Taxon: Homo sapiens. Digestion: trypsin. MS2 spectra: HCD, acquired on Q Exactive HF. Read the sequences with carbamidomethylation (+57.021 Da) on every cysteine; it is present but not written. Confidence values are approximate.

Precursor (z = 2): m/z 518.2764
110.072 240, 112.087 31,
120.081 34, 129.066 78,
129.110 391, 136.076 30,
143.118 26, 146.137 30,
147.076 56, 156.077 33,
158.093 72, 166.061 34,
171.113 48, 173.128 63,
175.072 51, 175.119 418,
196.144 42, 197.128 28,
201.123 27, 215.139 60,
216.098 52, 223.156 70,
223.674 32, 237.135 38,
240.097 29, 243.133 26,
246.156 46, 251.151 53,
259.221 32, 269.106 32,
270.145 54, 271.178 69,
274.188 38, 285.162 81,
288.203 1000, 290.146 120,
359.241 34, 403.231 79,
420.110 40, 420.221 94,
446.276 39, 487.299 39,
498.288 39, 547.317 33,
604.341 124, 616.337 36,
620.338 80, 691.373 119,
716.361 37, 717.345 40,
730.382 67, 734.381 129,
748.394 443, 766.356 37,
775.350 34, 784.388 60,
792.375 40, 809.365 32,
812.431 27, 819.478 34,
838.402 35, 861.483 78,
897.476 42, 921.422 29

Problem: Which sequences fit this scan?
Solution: {"SSLGSGTASLR": "98%"}

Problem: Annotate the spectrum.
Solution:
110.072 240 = ?, 112.087 31 = immonium R-NH3,
120.081 34 = ?, 129.066 78 = ?,
129.110 391 = ?, 136.076 30 = ?,
143.118 26 = internal-LG-CO, 146.137 30 = ?,
147.076 56 = a_2, 156.077 33 = ?,
158.093 72 = y_1-NH3, 166.061 34 = ?,
171.113 48 = internal-LG, 173.128 63 = internal-SL-CO,
175.072 51 = b_2, 175.119 418 = y_1,
196.144 42 = ?, 197.128 28 = ?,
201.123 27 = internal-SL, 215.139 60 = ?,
216.098 52 = ?, 223.156 70 = ?,
223.674 32 = ?, 237.135 38 = ?,
240.097 29 = ?, 243.133 26 = ?,
246.156 46 = ?, 251.151 53 = ?,
259.221 32 = ?, 269.106 32 = ?,
270.145 54 = b_3-H2O, 271.178 69 = y_2-NH3,
274.188 38 = ?, 285.162 81 = ?,
288.203 1000 = y_2, 290.146 120 = ?,
359.241 34 = ?, 403.231 79 = ?,
420.110 40 = ?, 420.221 94 = ?,
446.276 39 = y_4, 487.299 39 = ?,
498.288 39 = ?, 547.317 33 = y_5,
604.341 124 = y_6, 616.337 36 = ?,
620.338 80 = ?, 691.373 119 = y_7,
716.361 37 = ?, 717.345 40 = ?,
730.382 67 = y_8-H2O, 734.381 129 = ?,
748.394 443 = y_8, 766.356 37 = ?,
775.350 34 = ?, 784.388 60 = ?,
792.375 40 = ?, 809.365 32 = ?,
812.431 27 = ?, 819.478 34 = ?,
838.402 35 = ?, 861.483 78 = y_9,
897.476 42 = ?, 921.422 29 = ?

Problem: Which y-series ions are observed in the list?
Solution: y1, y2, y4, y5, y6, y7, y8 and y9.

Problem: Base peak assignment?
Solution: That peak, m/z 288.203, is y_2: the last 2 residues (LR), charge 1+.

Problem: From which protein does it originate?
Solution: Disks large homolog 4 (DLG4, P78352), residues 414 to 424.

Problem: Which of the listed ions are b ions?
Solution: b2.